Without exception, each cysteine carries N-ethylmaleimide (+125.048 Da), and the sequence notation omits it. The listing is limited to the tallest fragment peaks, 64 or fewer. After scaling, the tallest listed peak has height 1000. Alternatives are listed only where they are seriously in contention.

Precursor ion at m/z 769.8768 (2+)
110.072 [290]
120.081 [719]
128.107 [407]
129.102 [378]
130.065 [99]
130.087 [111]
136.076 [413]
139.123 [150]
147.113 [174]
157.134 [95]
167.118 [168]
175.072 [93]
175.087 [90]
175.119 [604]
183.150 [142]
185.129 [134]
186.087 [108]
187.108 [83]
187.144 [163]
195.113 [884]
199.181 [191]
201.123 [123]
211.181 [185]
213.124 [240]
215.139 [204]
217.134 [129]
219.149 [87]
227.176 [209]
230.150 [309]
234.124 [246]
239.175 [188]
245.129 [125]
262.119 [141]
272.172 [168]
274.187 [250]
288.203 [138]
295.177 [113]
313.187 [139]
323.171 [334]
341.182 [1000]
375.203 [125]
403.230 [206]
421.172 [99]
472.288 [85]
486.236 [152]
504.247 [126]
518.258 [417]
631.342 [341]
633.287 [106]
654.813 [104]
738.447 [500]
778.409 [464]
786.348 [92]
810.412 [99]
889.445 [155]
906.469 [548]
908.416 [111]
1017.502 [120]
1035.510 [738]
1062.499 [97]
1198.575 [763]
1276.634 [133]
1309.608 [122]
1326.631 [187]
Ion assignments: {"120.081": "imm F", "128.107": "a1", "136.076": "imm Y", "175.119": "y1", "185.129": "a2", "186.087": "int. GQ", "195.113": "b2-H2O", "213.124": "b2", "274.187": "y2", "313.187": "a3", "323.171": "b3-H2O", "341.182": "b3", "403.230": "y3", "421.172": "int. QYE", "486.236": "b4-H2O", "504.247": "b4", "518.258": "y4", "631.342": "y5", "633.287": "b5", "654.813": "y10-H2O 2+", "778.409": "y6", "889.445": "y7-NH3", "906.469": "y7", "908.416": "b7", "1017.502": "y8-H2O", "1035.510": "y8", "1198.575": "y9", "1309.608": "y10-NH3", "1326.631": "y10"}
Best candidate: [+42.0106]-IGQYEQFLDEVR
Reliability: favoured
Could also be: nothing close

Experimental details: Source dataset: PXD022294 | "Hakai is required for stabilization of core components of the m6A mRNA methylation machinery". The sample was obtained from Drosophila melanogaster. The sample: strain: S2R+; material: cells; genotype: control knockdown (lacZ dsRNA). enzyme=trypsin. Peptides were fragmented with HCD and the spectra were recorded on Q Exactive Plus.